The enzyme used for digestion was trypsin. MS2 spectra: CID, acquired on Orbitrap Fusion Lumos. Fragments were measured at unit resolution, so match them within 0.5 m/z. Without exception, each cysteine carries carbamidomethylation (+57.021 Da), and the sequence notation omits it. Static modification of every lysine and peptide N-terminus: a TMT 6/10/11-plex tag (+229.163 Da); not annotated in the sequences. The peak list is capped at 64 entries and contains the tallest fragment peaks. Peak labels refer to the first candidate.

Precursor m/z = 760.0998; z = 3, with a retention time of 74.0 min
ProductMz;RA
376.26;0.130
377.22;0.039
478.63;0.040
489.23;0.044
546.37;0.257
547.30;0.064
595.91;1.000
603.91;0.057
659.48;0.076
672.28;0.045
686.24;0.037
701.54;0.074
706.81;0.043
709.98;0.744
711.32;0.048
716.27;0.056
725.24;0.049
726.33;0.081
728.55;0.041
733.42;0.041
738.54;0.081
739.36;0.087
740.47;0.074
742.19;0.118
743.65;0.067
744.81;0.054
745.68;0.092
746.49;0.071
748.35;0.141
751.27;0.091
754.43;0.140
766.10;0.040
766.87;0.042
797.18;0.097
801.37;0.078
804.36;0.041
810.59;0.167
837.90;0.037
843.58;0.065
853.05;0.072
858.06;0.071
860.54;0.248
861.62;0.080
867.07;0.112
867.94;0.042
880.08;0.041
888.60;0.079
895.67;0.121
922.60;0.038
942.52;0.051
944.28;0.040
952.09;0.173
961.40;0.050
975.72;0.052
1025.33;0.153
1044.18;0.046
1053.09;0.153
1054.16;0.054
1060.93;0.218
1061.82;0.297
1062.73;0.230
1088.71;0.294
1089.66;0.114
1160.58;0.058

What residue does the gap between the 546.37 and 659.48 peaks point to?
Delta = 113.11; match: leucine or isoleucine (L/I) (residue mass 113.08).

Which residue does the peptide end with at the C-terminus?
K (lysine).

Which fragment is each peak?
595.91 (b7²⁺), 709.98 (b9²⁺), 1088.71 (y8), 546.37 (y3), 860.54 (y6), 952.09 (b14²⁺), 810.59 (b11²⁺), 754.43 (p-H2O³⁺), 376.26 (y1), 895.67 (b13²⁺), 1089.66 (y8+i), 867.07 (b12²⁺), 861.62 (y6+i), 888.60 (y12²⁺), 659.48 (y4), 547.30 (y3+i), 975.72 (y7), 489.23 (y2), 766.87 (b10²⁺), 728.55 (y5-H2O), 377.22 (y1+i)

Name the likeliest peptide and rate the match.
GSENKTDLDNSIGIK 99%

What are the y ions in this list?
y1, y2, y3, y4, y6, y7, y8 and y12.

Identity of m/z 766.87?
m/z 766.87 is due to b10²⁺, that is, the first 10 residues (GSENKTDLDN), charge 2+.

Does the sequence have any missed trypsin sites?
Cleavage was missed after K5, for a total of 1.